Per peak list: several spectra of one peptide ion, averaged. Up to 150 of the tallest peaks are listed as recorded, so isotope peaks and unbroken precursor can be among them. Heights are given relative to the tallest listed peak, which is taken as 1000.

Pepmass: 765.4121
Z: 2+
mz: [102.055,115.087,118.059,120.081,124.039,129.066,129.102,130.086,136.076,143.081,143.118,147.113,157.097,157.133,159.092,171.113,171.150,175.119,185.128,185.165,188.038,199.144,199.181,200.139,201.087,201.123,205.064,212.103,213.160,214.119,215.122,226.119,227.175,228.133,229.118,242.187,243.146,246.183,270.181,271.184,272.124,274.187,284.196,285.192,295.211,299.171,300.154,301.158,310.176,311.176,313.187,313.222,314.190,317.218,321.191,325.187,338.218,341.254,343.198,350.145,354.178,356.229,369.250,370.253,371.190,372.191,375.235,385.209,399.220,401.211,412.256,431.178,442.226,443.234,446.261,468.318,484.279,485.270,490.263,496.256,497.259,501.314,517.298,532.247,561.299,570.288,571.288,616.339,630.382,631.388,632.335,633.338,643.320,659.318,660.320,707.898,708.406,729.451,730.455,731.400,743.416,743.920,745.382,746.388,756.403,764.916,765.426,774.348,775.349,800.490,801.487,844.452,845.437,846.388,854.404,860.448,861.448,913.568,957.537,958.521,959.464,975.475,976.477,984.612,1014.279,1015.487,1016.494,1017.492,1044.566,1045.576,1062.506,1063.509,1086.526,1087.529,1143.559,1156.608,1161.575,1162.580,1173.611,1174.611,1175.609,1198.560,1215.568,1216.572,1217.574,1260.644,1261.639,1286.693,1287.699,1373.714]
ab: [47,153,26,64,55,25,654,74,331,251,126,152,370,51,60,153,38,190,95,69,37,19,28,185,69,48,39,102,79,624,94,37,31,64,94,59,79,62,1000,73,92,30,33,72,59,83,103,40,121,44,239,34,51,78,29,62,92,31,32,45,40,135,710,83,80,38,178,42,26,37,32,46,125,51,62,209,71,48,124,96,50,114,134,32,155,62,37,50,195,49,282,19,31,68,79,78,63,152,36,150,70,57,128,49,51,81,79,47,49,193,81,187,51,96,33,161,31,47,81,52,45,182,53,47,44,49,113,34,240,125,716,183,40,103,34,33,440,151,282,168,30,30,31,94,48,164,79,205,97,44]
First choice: (carb)-IIVVSDEVAADTVR, probability 99%
Mods: carbamylation on the N-terminus
Molecular formula: C65H112N18O24
Backbone bonds with an ion: 13 of 13
Protein's organism: Escherichia coli
Stretches of unproven order: none
Peaks accounted for:
y1 175.12
y2 274.19
y3 375.24
y4 490.26
y5 561.30
y6 632.34
y7 731.40
y8 860.45
y9 975.48
y10 1062.51
y11 1161.58
y12 1260.64
b1 157.10
b2 270.18
b3 369.25
b4 468.32
y11-H2O 1143.56
a1 129.10
a2 242.19
a3 341.25
prec-H2O++ 756.40
int(AA-CO) 115.09
int(AA) 143.08
int(VA-CO) 143.12
int(VA) 171.11
int(VV-CO) 171.15
int(IV-CO) 185.17
int(VV) 199.14
int(TV) 201.12
int(IV) 213.16
int(EV) 229.12
int(EVA) 300.15
int(EVAA) 371.19
int(VSDE) 431.18
imm. E 102.06
b2 isotope 271.18
int(EVA) isotope 301.16
b3 isotope 370.25
int(EVAA) isotope 372.19
y6 isotope 633.34
y8 isotope 861.45
y9 isotope 976.48
y10 isotope 1063.51
y11 isotope 1162.58
y12 isotope 1261.64

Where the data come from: The specimen is from Escherichia coli. MS2 fragmentation method: HCD.